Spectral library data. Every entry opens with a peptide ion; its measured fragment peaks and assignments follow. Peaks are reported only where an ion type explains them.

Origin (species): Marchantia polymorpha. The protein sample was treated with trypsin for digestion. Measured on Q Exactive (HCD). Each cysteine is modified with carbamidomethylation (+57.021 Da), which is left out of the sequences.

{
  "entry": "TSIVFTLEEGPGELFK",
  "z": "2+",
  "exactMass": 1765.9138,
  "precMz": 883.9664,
  "mass": [120.082, 129.103, 130.087, 147.114, 171.078, 185.166, 189.089, 213.160, 243.136, 247.146, 249.124, 284.162, 294.183, 300.194, 302.172, 373.246, 383.232, 397.211, 401.243, 407.268, 530.297, 631.349, 690.385, 747.409, 858.435, 876.452, 1005.492, 1118.579, 1219.625, 1348.676, 1366.697, 1465.769],
  "intensity": [19, 8, 7, 14, 7, 12, 19, 7, 6, 8, 7, 100, 18, 6, 64, 10, 8, 8, 30, 16, 9, 7, 33, 70, 6, 23, 45, 31, 47, 6, 52, 14],
  "label": ["imm F", "y1-18", "y1-17", "y1", "b2-18", "internal IV-28", "b2", "internal IV", "internal LE", "internal VF", "internal FT", "b3-18", "y2", "internal SIV", "b3", "a4", "b4-18", "internal PGEL", "b4", "y3", "b5-18", "b6-18", "y6", "y7", "y8-18", "y8", "y9", "y10", "y11", "y12-18", "y12", "y13"]
}
Match confidence: 0.99

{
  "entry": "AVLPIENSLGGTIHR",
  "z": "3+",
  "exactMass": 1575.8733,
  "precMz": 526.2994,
  "mass": [110.072, 143.118, 171.113, 175.119, 183.150, 211.145, 251.150, 284.198, 312.178, 320.681, 340.186, 431.903, 432.237, 541.265, 583.333, 638.838, 640.355, 647.351, 703.893, 753.442, 840.472, 954.514, 1083.557],
  "intensity": [25, 92, 100, 26, 66, 36, 10, 12, 16, 10, 16, 12, 13, 13, 12, 14, 65, 44, 10, 16, 13, 19, 28],
  "label": ["imm H", "a2", "b2", "y1", "internal LP-28", "internal LP", "internal IH", "b3", "y2", "y6(2+)", "internal PIE", "y12(3+)", "y12(3+) iso1", "internal PIENS", "y5", "y12-17(2+)", "y6", "y12(2+)", "y13(2+)", "y7", "y8", "y9", "y10"]
}
Match confidence: 0.99

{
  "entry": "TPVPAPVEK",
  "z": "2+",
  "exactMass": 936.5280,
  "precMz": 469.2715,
  "mass": [129.103, 147.113, 171.113, 199.108, 258.145, 276.155, 280.165, 298.177, 320.687, 326.172, 365.220, 472.277, 494.262, 543.315, 640.368, 739.436],
  "intensity": [10, 8, 30, 50, 5, 8, 6, 23, 19, 9, 8, 51, 9, 9, 100, 14],
  "label": ["y1-18", "y1", "a2", "b2", "y2-18", "y2", "b3-18", "b3", "y6(2+)", "internal PVE", "internal PVPA", "y4", "internal PAPVE", "y5", "y6", "y7"]
}
Match confidence: 0.99